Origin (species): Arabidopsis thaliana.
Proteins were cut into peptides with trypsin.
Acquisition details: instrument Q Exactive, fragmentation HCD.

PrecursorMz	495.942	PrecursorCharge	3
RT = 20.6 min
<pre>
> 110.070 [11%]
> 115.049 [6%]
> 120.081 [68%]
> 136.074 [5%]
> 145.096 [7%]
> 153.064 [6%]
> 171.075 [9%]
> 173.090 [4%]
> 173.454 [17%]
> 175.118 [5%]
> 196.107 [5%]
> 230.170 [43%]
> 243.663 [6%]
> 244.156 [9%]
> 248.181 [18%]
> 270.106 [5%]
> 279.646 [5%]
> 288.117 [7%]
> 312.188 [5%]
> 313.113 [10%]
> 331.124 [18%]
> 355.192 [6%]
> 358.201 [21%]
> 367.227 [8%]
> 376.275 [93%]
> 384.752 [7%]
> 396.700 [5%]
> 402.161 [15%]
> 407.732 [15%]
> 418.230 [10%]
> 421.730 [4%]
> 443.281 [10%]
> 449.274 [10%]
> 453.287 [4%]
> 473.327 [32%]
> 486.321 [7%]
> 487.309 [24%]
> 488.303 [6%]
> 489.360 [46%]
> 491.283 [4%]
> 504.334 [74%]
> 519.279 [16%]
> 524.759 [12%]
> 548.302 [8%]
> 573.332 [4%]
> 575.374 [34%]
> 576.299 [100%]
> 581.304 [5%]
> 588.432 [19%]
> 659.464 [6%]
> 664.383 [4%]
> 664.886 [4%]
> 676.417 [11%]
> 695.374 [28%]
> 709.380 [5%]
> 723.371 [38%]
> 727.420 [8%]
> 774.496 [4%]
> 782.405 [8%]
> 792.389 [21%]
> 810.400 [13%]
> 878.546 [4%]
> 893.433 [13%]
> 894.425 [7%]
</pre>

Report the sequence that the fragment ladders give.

The precursor ion at m/z 495.942 carries charge 3+, so its neutral mass is 1484.804 Da.

Here is the y series, read from the C-terminus and starting from water plus a proton (19.018):
y1 376.275: +357.257 = K(+229.16)
y2 504.334: +128.059 = Q
y3 575.374: +71.040 = A
y4 676.417: +101.043 = T
The whole peptide (MH+) lies 809.39 above the last y ion, matching a gap, left open

Starting from a proton (1.007), the b series reads from the N-terminus:
b2 418.230: +417.223 = possibly G + M, or S + T, after taking off the terminal +229.16
b3 519.279: +101.049 = T
b4 576.299: +57.020 = G
b5 723.371: +147.072 = F
b6 810.400: +87.029 = S

These singly charged ions give only part of the sequence: [417.223 Da]TGFSTAQK(+229.16).

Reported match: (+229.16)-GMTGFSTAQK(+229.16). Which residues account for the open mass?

Gap 417.223 -> (+229.16)-GM (417.225)
Whole peptide: calculated 1484.806 Da, measured 1484.804.

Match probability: 99%
Explained peaks:
120.08,immonium F
145.10,int TA-CO
173.09,int TA
230.17,whole tag
244.16,y2-NH3 2+
376.28,y1
418.23,b2
486.32,y2-H2O
487.31,y2-NH3
491.28,a3
504.33,y2
519.28,b3
548.30,a4
575.37,y3
576.30,b4
676.42,y4
695.37,a5
723.37,b5
782.41,a6
792.39,b6-H2O
810.40,b6
893.43,b7-H2O